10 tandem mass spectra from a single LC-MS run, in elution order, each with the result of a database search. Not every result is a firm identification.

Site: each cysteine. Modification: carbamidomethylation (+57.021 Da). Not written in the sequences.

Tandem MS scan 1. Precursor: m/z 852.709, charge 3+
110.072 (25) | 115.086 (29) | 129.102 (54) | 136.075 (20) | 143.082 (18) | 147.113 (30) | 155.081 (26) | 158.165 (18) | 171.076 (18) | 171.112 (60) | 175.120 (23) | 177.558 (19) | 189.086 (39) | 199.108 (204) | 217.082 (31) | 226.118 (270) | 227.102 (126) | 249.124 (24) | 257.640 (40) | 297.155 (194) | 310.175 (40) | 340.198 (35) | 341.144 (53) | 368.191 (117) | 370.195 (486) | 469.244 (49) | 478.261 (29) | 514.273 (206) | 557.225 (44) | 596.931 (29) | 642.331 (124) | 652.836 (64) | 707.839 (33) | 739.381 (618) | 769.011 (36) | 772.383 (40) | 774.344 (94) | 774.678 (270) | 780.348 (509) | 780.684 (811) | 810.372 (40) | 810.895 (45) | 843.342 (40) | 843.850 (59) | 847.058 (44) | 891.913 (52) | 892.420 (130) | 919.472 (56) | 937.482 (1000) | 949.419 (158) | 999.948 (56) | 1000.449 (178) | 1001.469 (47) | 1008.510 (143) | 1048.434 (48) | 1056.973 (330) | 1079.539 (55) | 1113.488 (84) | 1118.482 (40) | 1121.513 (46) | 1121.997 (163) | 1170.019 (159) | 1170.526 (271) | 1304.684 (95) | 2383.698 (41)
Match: TDPENTDYTMEHGATRNFQAEK selected as M+1, fairly confident, 90%
Mods: none
Intensity explained: 36%
Protein's organism: Homo sapiens
Precursor neutral mass: 2555.105 Da (M+1 peak)
Annotated peaks:
110.072 → imm(H)
129.102 → y1-H2O
136.075 → imm(Y)
147.113 → y1
189.086 → a2
217.082 → b2
557.225 → b5
780.348 → y20^3
780.684 → y20^3 iso1
810.372 → y14^2
891.913 → y15^2
892.420 → y15^2 iso1
949.419 → y16^2
999.948 → y17^2
1000.449 → y17^2 iso1
1056.973 → y18^2
1121.513 → y19^2
1170.019 → y20^2
1170.526 → y20^2 iso1

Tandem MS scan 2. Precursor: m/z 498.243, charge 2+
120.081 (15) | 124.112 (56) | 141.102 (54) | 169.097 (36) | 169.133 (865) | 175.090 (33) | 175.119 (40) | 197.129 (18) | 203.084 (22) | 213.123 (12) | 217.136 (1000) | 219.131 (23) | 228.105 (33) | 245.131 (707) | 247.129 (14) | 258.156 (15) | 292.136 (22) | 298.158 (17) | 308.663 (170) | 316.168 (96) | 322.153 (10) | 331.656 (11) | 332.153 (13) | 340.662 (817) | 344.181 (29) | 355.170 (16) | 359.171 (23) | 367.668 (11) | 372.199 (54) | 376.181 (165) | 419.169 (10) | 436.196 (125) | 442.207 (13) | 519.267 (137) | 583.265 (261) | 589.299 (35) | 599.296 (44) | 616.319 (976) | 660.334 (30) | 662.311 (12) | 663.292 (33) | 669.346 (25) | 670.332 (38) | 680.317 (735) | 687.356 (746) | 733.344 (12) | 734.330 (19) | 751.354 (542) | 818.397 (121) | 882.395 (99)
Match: LMAPFNM[Oxidation]R, confident, 99%
Mods: oxidation on M7
Intensity explained: 85%
Protein's organism: Homo sapiens
Precursor neutral mass: 994.471 Da
Annotated peaks:
120.081 → imm(F)
141.102 → AP-CO internal
169.097 → AP internal
175.090 → MA-CO internal
175.119 → y1
203.084 → MA internal
217.136 → a2
245.131 → b2
258.156 → y2-CH4SO
292.136 → y4^2
298.158 → b3-H2O
308.663 → y5-CH4SO^2
316.168 → b3
322.153 → y2
340.662 → y5^2
344.181 → y6-CH4SO^2
359.171 → PFN internal
367.668 → y6-NH3^2
372.199 → y3-CH4SO
376.181 → y6^2
419.169 → y3-NH3
436.196 → y3
519.267 → y4-CH4SO
583.265 → y4
616.319 → y5-CH4SO
663.292 → y5-NH3
680.317 → y5
687.356 → y6-CH4SO
734.330 → y6-NH3
751.354 → y6
818.397 → y7-CH4SO
882.395 → y7

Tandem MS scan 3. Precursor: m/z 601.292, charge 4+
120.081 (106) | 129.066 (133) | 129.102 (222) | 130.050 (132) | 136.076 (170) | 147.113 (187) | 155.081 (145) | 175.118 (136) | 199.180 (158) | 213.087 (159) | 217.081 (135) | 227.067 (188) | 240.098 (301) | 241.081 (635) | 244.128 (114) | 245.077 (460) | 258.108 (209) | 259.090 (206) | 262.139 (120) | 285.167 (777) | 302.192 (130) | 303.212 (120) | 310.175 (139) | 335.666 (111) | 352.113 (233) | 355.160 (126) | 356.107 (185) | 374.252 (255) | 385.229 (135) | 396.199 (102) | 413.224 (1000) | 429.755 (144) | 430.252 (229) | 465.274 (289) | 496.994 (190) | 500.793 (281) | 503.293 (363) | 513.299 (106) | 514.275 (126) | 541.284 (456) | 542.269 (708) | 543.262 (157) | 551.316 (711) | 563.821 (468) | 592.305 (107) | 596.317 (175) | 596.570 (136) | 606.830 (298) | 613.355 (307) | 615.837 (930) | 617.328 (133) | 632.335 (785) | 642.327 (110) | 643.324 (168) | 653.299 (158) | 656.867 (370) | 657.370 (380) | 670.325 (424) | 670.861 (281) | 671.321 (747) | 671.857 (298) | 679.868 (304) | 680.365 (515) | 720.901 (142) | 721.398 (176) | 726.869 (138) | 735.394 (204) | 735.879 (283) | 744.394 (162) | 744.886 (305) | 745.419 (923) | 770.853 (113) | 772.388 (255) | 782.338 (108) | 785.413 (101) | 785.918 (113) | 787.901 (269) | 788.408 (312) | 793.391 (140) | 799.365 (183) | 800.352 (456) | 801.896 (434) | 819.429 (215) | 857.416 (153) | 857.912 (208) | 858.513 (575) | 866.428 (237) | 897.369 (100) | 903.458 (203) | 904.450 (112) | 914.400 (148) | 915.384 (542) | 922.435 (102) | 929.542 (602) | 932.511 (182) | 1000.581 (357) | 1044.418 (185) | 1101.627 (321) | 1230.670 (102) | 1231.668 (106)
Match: RQQQ[Deamidated]EEDEQETAALLEEARK, tentative, 55% or RQQQEEDEQETAALLEEARK selected as M+1, doubtful, 35% or RQQQEEDEQ[Deamidated]ETAALLEEARK, doubtful, 5%
Protein's organism: Homo sapiens
Precursor neutral mass: 2401.139 Da
Annotated peaks, assuming the first:
129.102 → y1-H2O
147.113 → y1
217.081 → ED-CO internal
227.067 → ED-H2O internal
241.081 → Q[Deamidated]E-H2O internal
244.128 → TAA internal
245.077 → ED internal
258.108 → QQ[Deamidated] internal
259.090 → Q[Deamidated]E internal
285.167 → b2
303.212 → y2
374.252 → y3
385.229 → a3
396.199 → b3-NH3
413.224 → b3
429.755 → y7^2
465.274 → y8^2
500.793 → y9^2
503.293 → y4
514.275 → a4
542.269 → b4
551.316 → y10^2
606.830 → y11-H2O^2
615.837 → y11^2
632.335 → y5
653.299 → b5-H2O
670.861 → y12-H2O^2
679.868 → y12^2
735.879 → y13-NH3^2
744.394 → y13^2
745.419 → y6
782.338 → b6-H2O
793.391 → y14-NH3^2
800.352 → b6
801.896 → y14^2
857.416 → y15-H2O^2
857.912 → y15-NH3^2
866.428 → y15^2
897.369 → b7-H2O
915.384 → b7
922.435 → y16-NH3^2
929.542 → y8
1000.581 → y9
1044.418 → b8
1101.627 → y10
1230.670 → y11
1231.668 → y11 iso1

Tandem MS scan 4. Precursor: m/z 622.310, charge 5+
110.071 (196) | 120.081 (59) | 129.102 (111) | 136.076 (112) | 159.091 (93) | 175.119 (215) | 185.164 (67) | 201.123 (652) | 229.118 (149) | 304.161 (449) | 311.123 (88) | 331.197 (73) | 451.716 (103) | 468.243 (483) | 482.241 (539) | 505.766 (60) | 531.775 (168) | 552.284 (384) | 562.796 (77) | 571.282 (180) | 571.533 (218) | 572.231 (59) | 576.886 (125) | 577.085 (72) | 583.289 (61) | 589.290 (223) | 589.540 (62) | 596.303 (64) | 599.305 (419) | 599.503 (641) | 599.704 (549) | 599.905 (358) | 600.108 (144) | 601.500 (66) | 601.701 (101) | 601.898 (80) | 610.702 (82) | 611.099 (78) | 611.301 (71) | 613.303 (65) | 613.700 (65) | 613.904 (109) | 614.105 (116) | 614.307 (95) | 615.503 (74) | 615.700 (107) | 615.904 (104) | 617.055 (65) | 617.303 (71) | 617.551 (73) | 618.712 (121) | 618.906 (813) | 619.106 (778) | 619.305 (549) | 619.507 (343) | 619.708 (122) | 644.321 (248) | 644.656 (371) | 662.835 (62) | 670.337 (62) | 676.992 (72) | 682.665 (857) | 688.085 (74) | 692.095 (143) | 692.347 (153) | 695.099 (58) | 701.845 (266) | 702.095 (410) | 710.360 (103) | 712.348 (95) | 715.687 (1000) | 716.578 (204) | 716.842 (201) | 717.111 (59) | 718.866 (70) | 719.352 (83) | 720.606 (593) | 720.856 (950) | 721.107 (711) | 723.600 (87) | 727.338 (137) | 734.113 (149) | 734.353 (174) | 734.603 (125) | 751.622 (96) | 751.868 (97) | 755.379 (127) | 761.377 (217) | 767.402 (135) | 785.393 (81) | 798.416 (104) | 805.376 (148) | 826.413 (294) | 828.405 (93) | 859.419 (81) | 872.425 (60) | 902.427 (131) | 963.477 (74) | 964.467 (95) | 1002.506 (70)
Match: DLNQRQAHVDFEAMLRQHRLSEEER, fairly confident, 90%
Mods: none
Intensity explained: 54%
Protein's organism: Homo sapiens
Precursor neutral mass: 3106.514 Da
Annotated peaks:
110.071 → imm(H)
120.081 → imm(F)
175.119 → y1
201.123 → a2
229.118 → b2
304.161 → y2
482.241 → b8^2
531.775 → b9^2
552.284 → y13^3
583.289 → y9-H2O^2
589.290 → b10^2
599.305 → y24^5
599.503 → y24^5 iso1
599.704 → y24^5 iso2
599.905 → y24^5 iso3
618.712 → p-H2O^5
618.906 → p-NH3^5
619.106 → p-NH3^5 iso1
619.305 → p-NH3^5 iso2
619.507 → p-NH3^5 iso3
644.321 → y15^3
644.656 → y15^3 iso1
670.337 → y10^2
682.665 → y16^3
715.687 → y17^3
727.338 → b12^2
755.379 → b6
761.377 → y18^3
798.416 → a7
826.413 → b7
963.477 → b8

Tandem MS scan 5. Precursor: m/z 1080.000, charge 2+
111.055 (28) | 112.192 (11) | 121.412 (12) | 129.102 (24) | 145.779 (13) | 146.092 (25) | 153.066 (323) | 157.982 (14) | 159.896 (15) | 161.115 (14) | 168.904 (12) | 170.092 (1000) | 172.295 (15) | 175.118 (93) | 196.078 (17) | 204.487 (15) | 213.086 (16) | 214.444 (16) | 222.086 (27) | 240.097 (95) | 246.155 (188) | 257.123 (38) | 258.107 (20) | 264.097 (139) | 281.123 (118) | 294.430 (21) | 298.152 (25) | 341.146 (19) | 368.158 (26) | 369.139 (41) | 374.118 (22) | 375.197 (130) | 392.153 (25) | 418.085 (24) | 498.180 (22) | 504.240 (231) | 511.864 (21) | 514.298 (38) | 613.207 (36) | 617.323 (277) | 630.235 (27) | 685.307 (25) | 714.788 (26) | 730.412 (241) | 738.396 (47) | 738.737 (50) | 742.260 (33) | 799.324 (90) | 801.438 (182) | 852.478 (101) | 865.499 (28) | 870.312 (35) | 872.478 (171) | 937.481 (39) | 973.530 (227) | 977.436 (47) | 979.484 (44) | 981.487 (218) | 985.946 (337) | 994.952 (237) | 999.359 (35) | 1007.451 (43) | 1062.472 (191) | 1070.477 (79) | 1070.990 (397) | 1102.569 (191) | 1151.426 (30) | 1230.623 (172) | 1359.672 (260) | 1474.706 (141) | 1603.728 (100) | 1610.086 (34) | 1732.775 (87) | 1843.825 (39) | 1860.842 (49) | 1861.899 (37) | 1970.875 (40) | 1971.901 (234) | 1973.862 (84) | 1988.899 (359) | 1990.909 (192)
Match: [Acetyl]-QQQEEDEQETAALLEEAR, fairly confident, 90%
Mods: acetylation on the N-terminus
Intensity explained: 54%
Protein's organism: Homo sapiens
Precursor neutral mass: 2157.985 Da
Annotated peaks:
175.118 → y1
240.097 → QE-H2O internal
246.155 → y2
257.123 → QQ internal
258.107 → QE internal
281.123 → b2-H2O
374.118 → EED internal
375.197 → y3
504.240 → y4
617.323 → y5
730.412 → y6
801.438 → y7
872.478 → y8
973.530 → y9
985.946 → y17-H2O^2
994.952 → y17^2
1070.990 → p-H2O^2
1102.569 → y10
1230.623 → y11
1359.672 → y12
1474.706 → y13
1603.728 → y14
1732.775 → y15
1843.825 → y16-NH3
1860.842 → y16
1970.875 → y17-H2O
1988.899 → y17

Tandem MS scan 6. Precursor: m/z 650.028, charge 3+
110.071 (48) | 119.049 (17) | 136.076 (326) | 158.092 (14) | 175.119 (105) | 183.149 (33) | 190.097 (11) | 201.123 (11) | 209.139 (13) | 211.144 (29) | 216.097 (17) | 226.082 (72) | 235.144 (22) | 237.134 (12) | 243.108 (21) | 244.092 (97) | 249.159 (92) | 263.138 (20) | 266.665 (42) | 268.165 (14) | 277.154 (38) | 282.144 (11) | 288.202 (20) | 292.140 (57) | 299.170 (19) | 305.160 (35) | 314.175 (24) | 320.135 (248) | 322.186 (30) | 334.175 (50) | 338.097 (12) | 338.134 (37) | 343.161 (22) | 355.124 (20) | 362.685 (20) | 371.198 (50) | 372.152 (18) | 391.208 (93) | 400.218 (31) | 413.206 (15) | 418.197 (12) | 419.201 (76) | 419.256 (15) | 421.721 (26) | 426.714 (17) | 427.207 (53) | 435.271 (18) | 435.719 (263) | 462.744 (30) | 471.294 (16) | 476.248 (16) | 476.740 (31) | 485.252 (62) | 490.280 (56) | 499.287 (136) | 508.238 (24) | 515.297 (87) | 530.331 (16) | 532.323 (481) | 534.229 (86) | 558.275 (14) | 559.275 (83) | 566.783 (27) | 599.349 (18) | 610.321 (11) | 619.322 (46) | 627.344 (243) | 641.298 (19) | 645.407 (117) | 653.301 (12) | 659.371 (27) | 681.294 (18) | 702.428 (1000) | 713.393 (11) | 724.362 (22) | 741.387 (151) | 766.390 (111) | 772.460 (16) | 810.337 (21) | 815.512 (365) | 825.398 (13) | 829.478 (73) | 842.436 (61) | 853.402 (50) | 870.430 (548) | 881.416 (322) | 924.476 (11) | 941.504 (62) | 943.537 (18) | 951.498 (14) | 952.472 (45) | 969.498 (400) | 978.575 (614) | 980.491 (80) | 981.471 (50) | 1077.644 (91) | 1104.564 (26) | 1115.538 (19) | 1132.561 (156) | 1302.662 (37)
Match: [Acetyl]-KETVQNEVYLGLPIFR, fairly confident, 90%
Mods: acetylation on the N-terminus
Intensity explained: 50%
Protein's organism: Homo sapiens
Precursor neutral mass: 1947.062 Da
Annotated peaks:
136.076 → imm(Y)
158.092 → y1-NH3
175.119 → y1
183.149 → LP-CO internal
201.123 → TV internal
211.144 → LP internal
216.097 → NE-CO internal
226.082 → NE-H2O internal
235.144 → VY-CO internal
243.108 → QN internal
244.092 → NE internal
249.159 → YL-CO internal
263.138 → VY internal
266.665 → y4^2
268.165 → GLP internal
277.154 → YL internal
282.144 → b2-H2O
305.160 → y2-NH3
322.186 → y2
334.175 → YLG internal
343.161 → NEV internal
362.685 → b6-H2O^2
372.152 → QNE internal
427.207 → b7-H2O^2
435.271 → y3
471.294 → LPIF internal
476.740 → b8-H2O^2
515.297 → y4-NH3
532.323 → y4
558.275 → b9-H2O^2
610.321 → b5-H2O
645.407 → y5
702.428 → y6
724.362 → b6-H2O
815.512 → y7
853.402 → b7-H2O
952.472 → b8-H2O
978.575 → y8
1077.644 → y9
1115.538 → b9-H2O

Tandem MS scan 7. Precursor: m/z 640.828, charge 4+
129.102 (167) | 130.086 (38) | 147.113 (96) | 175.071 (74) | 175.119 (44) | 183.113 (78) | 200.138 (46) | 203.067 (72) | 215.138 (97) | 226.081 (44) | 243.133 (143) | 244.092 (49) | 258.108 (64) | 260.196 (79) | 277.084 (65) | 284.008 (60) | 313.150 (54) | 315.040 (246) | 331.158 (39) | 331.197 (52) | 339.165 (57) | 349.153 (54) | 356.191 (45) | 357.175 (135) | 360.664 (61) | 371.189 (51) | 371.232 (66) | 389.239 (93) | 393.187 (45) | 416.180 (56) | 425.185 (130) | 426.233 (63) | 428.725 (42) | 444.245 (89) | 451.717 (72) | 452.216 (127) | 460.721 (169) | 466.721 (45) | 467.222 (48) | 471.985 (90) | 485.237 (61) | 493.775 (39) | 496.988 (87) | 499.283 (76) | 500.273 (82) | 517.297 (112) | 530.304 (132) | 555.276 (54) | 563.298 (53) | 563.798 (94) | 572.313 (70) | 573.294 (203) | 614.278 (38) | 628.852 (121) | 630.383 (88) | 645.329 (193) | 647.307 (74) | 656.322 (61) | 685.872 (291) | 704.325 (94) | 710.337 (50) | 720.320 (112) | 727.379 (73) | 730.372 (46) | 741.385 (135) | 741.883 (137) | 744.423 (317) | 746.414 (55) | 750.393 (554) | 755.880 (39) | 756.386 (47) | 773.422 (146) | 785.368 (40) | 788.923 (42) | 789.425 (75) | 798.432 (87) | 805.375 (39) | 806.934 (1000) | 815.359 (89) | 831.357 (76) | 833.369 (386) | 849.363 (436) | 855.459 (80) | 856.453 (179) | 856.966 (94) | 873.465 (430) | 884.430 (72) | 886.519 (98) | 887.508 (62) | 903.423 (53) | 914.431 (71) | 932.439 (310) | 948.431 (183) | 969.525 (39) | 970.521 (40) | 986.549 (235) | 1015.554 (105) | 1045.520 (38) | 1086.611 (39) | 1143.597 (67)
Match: DSKLEM[Oxidation]EVLENLQELKDLNQR, confident, 99%
Mods: oxidation on M6
Intensity explained: 54%
Protein's organism: Homo sapiens
Precursor neutral mass: 2559.283 Da
Annotated peaks:
175.071 → a2
175.119 → y1
203.067 → b2
215.138 → LE-CO internal
226.081 → EN-H2O internal
243.133 → LE internal
244.092 → EN internal
258.108 → QE internal
277.084 → EM[Oxidation] internal
313.150 → b3-H2O
331.158 → b3
339.165 → LEN-H2O internal
356.191 → NLQ internal
357.175 → LEN internal
360.664 → b6^2
371.189 → LQE internal
416.180 → b7-H2O^2
425.185 → b7^2
426.233 → b4-H2O
444.245 → b4
485.237 → ENLQ internal
499.283 → QELK internal
530.304 → y4
555.276 → b5-H2O
563.298 → y9-H2O^2
563.798 → y9-NH3^2
572.313 → y9^2
573.294 → b5
628.852 → y10^2
645.329 → y5
656.322 → b6-CH4SO
685.872 → y11^2
720.320 → b6
741.385 → y12-H2O^2
741.883 → y12-NH3^2
750.393 → y12^2
773.422 → y6
785.368 → b7-CH4SO
798.432 → y13-NH3^2
806.934 → y13^2
831.357 → b7-H2O
849.363 → b7
884.430 → b8-CH4SO
886.519 → y7
948.431 → b8
1015.554 → y8
1143.597 → y9

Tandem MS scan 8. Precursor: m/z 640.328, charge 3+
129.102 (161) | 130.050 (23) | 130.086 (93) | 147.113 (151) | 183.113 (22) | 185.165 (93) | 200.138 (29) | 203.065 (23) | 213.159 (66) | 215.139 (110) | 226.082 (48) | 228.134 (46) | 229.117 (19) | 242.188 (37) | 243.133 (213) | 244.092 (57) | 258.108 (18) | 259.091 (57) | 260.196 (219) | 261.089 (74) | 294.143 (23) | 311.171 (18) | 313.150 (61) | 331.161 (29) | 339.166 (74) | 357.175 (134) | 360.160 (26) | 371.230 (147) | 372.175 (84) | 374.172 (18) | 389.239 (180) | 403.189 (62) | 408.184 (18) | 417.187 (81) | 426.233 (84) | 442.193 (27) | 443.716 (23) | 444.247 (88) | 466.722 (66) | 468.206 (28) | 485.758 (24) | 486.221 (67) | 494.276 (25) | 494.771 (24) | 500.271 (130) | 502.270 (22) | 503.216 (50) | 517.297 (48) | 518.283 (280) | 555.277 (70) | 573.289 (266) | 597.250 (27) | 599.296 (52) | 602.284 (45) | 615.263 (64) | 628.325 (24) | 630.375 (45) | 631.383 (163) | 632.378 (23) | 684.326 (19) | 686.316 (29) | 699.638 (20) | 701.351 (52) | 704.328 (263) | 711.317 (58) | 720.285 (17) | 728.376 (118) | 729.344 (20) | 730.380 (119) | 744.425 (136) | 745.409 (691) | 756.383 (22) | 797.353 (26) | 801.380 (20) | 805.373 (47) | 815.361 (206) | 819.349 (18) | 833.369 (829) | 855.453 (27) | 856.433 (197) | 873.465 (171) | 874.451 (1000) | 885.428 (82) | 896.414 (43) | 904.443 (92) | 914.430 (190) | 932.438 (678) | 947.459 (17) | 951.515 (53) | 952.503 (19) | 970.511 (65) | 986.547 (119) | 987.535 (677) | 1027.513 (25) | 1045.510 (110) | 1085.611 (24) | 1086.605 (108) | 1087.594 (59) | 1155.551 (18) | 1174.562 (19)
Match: DSKLEMEVLEN[Deamidated]LQELK, tentative, 60% or DSKLEMEVLENLQ[Deamidated]ELK, tentative, 40%
These differ only in where the modification sits.
Protein's organism: Homo sapiens
Precursor neutral mass: 1917.962 Da
Annotated peaks, assuming the first:
129.102 → y1-H2O
130.086 → y1-NH3
147.113 → y1
185.165 → VL-CO internal
203.065 → b2
213.159 → VL internal
215.139 → LE-CO internal
229.117 → EV internal
242.188 → y2-H2O
243.133 → LE internal
258.108 → QE internal
260.196 → y2
261.089 → EM internal
313.150 → b3-H2O
331.161 → b3
357.175 → N[Deamidated]LQ internal
360.160 → MEV internal
371.230 → y3-H2O
374.172 → LEM internal
389.239 → y3
408.184 → b7-H2O^2
417.187 → b7^2
426.233 → b4-H2O
444.247 → b4
466.722 → b8^2
485.758 → y8-NH3^2
486.221 → EN[Deamidated]LQ internal
494.276 → y8^2
500.271 → y4-NH3
502.270 → KLEM internal
503.216 → LEME internal
517.297 → y4
555.277 → b5-H2O
573.289 → b5
630.375 → y5
686.316 → b6-H2O
704.328 → b6
728.376 → y6-NH3
745.409 → y6
805.373 → a7
815.361 → b7-H2O
833.369 → b7
856.433 → y7-H2O
874.451 → y7
904.443 → a8
914.430 → b8-H2O
932.438 → b8
970.511 → y8-NH3
987.535 → y8
1027.513 → b9-H2O
1086.605 → y9
1174.562 → b10

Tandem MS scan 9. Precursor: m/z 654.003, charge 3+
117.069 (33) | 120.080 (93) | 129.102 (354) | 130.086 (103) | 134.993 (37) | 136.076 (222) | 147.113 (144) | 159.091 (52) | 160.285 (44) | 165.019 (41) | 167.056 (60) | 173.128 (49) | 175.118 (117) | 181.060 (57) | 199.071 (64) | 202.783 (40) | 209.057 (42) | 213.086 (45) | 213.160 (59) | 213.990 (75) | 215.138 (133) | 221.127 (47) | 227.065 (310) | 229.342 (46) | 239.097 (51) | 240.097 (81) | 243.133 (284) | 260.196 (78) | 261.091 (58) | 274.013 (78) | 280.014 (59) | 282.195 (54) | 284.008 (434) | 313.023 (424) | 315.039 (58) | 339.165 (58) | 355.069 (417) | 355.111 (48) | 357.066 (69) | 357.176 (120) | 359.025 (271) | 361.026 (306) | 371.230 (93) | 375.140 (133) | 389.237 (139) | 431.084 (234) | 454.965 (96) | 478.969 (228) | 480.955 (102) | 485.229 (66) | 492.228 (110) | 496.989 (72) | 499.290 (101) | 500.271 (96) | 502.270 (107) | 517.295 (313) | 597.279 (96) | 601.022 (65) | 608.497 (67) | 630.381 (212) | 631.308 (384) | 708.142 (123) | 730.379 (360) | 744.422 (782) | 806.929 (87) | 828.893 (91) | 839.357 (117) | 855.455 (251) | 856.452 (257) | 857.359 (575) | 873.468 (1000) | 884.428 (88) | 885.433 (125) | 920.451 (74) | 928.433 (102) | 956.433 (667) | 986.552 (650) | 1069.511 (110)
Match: [Acetyl]-DSKLEMEVLENLQELK, confident, 98%
Mods: acetylation on the N-terminus
Intensity explained: 53%
Protein's organism: Homo sapiens
Precursor neutral mass: 1958.987 Da
Annotated peaks:
129.102 → y1-H2O
130.086 → y1-NH3
147.113 → y1
213.160 → VL internal
215.138 → LE-CO internal
227.065 → b2-H2O
243.133 → LE internal
260.196 → y2
261.091 → EM internal
339.165 → LEN-H2O internal
357.176 → LEN internal
371.230 → y3-H2O
389.237 → y3
499.290 → y4-H2O
500.271 → y4-NH3
502.270 → KLEM internal
517.295 → y4
597.279 → b5-H2O
630.381 → y5
744.422 → y6
855.455 → y7-H2O
856.452 → y7-NH3
857.359 → b7-H2O
873.468 → y7
956.433 → b8-H2O
986.552 → y8
1069.511 → b9-H2O

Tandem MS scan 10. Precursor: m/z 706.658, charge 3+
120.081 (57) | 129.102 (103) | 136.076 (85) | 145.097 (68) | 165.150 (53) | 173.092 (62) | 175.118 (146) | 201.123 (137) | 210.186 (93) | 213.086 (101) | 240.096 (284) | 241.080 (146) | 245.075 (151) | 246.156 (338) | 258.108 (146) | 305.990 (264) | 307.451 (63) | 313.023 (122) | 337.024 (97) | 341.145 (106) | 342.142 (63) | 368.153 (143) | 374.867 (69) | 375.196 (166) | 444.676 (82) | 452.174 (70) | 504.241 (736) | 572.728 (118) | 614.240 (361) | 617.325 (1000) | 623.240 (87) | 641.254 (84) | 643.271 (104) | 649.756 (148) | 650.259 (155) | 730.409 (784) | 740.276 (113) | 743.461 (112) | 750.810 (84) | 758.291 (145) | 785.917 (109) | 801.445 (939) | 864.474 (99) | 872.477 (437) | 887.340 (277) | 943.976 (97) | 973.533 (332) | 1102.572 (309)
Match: QQQEEDEQETAALLEEAR selected as M+1, fairly confident, 90%
Mods: none
Intensity explained: 68%
Protein's organism: Homo sapiens
Precursor neutral mass: 2116.952 Da (M+1 peak)
Annotated peaks:
145.097 → TA-CO internal
173.092 → TA internal
175.118 → y1
240.096 → b2-NH3
245.075 → ED internal
246.156 → y2
258.108 → QE internal
368.153 → b3-NH3
375.196 → y3
504.241 → y4
617.325 → y5
643.271 → b5
730.409 → y6
740.276 → b6-H2O
758.291 → b6
801.445 → y7
872.477 → y8
887.340 → b7
973.533 → y9
1102.572 → y10

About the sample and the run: The biological source of the sample is Homo sapiens. Protein cleavage by trypsin. Tandem mass spectra were obtained by HCD.